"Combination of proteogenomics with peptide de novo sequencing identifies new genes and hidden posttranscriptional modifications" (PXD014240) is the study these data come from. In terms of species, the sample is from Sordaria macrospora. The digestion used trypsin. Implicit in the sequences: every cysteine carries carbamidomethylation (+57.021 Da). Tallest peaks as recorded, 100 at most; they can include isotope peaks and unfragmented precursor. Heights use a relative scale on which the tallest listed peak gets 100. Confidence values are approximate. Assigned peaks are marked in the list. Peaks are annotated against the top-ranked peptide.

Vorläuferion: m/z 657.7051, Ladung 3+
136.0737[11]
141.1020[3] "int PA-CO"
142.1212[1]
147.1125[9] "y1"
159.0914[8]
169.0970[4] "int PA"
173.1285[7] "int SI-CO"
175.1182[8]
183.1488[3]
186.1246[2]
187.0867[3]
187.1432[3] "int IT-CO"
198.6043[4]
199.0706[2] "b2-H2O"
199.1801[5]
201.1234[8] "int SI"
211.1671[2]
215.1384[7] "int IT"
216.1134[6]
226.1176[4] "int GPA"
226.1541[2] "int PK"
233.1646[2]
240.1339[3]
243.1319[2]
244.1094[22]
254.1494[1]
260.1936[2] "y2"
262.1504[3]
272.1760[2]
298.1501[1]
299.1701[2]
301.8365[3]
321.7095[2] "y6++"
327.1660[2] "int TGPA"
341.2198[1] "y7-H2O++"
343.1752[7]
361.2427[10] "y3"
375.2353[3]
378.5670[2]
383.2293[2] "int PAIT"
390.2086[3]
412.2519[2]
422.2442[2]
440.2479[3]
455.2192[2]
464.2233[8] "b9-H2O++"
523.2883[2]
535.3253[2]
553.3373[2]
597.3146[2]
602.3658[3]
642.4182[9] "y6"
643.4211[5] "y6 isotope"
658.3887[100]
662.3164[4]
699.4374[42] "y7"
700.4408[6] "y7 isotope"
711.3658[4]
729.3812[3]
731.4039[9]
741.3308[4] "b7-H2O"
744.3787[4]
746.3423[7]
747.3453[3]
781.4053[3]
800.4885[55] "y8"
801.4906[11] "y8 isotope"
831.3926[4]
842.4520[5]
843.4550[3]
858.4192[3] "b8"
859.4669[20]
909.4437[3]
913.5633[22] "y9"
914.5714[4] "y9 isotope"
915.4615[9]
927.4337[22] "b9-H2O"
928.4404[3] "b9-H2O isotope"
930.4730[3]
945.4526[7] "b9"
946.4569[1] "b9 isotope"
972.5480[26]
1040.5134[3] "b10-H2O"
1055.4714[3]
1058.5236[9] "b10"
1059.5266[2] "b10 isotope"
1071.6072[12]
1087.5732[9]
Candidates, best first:
1) ESPKETSVSIITGPAITLK (confidence 99%)
Chemical formula: C87H151N21O30 | Precursor mass error: -0.1 ppm | Intensity explained: 44% | Protein match: CoA-binding domain-containing protein (SMACR_04741, A0A8S9A8U0) | Specificity: one end was not made by the enzyme